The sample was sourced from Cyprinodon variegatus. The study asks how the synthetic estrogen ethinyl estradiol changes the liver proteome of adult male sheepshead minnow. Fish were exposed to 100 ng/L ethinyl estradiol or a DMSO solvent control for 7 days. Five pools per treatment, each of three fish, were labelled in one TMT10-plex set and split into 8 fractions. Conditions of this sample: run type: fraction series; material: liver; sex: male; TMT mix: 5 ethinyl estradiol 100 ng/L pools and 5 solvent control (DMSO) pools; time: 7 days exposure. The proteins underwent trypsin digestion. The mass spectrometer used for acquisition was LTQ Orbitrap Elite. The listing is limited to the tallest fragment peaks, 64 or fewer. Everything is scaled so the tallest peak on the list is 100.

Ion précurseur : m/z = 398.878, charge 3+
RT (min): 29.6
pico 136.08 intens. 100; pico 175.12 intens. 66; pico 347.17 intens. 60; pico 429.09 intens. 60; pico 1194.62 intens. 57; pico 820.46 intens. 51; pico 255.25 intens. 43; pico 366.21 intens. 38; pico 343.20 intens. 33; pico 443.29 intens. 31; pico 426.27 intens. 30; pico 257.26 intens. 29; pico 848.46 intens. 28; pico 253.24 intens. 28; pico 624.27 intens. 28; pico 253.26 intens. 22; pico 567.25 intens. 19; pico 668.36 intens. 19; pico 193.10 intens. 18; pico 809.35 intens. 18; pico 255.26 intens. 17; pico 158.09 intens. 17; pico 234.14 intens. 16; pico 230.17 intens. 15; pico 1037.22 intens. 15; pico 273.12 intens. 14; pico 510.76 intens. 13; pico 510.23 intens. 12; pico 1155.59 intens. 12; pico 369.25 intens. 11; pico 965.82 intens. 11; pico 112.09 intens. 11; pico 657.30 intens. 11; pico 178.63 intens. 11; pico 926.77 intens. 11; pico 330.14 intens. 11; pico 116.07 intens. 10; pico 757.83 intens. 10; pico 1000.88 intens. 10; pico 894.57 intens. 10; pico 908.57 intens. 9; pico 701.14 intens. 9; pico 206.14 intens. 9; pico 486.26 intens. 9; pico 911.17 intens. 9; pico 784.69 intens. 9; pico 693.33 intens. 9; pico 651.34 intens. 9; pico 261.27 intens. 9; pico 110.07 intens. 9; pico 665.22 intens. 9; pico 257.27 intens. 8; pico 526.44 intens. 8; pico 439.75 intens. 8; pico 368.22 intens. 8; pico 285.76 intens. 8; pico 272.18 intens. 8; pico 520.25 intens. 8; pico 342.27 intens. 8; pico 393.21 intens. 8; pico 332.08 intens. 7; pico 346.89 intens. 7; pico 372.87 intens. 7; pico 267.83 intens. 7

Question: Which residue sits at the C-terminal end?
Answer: That is arginine (R).

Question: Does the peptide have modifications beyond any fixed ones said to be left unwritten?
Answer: Yes, the peptide bears a TMT 6/10/11-plex tag on the N-terminus.

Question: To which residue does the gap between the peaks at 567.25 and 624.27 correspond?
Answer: The gap comes to 57.02. The residue that fits is glycine (G), residue mass 57.02.

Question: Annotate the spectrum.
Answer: 175.12: y1; 347.17: y3; 510.23: y4; 567.25: y5; 624.27: y6; 809.35: y8; 443.29: b2; 343.20: b5++; 848.46: b6; 510.76: b8++; 158.09: y1-NH3; 273.12: y2-NH3; 330.14: y3-NH3; 426.27: b2-NH3; 668.36: b5-NH3; 820.46: a6; 1194.62: p; 112.09: immonium R-NH3; 136.08: immonium Y; 230.17: cleaved tag

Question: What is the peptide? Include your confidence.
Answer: [TMT6plex]-RGQGGYGDR
Conf.: 99%

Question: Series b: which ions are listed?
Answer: b2, b5, b6 and b8.

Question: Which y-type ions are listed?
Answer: y1, y3, y4, y5, y6 and y8.

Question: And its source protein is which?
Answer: Cold inducible RNA binding protein a (A0A3Q2DRW2), residues 162 to 170 (not unique: other genes encoding it, 1).